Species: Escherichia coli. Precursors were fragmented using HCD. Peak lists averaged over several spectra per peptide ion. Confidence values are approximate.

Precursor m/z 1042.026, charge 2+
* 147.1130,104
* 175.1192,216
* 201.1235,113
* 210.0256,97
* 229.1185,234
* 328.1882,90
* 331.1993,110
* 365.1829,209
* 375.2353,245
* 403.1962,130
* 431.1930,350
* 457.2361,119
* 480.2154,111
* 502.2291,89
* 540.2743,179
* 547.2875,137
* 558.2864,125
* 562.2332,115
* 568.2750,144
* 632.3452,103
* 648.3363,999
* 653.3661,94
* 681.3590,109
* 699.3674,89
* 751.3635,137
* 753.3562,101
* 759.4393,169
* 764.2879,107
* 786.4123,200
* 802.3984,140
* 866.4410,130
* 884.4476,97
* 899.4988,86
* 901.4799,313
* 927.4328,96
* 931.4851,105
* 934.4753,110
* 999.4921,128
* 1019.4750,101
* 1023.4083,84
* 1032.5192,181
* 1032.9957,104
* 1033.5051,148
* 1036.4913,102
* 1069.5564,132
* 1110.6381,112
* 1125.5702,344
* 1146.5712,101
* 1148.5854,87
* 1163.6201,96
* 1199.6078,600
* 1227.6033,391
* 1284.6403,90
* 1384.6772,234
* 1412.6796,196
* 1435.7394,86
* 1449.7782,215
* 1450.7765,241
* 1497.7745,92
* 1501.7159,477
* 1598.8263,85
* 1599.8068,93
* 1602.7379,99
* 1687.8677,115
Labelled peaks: y1 = 147.1130 | y6 = 648.3363 | y9 = 901.4799 | y12 = 1199.6078 | y14 = 1384.6772 | y15 = 1497.7745 | y16 = 1598.8263 | b8 = 699.3674 | b10 = 884.4476 | y2-NH3 = 201.1235 | y8-H2O = 786.4123 | b7-H2O = 568.2750 | b8-H2O = 681.3590 | b10-H2O = 866.4410 | parent-NH3 2+ = 1033.5051 | internal-PADF = 431.1930 | internal-PADFA = 502.2291 | y16 iso1 = 1599.8068
Best candidate: AGS(+27.99)GALTLGQPNSPGVPADFAK [low]; or AGSGALT(+27.99)LGQPNSPGVPADFAK [very low]
Protein match: Glutamate-1-semialdehyde 2,1-aminomutase (hemL, P23893)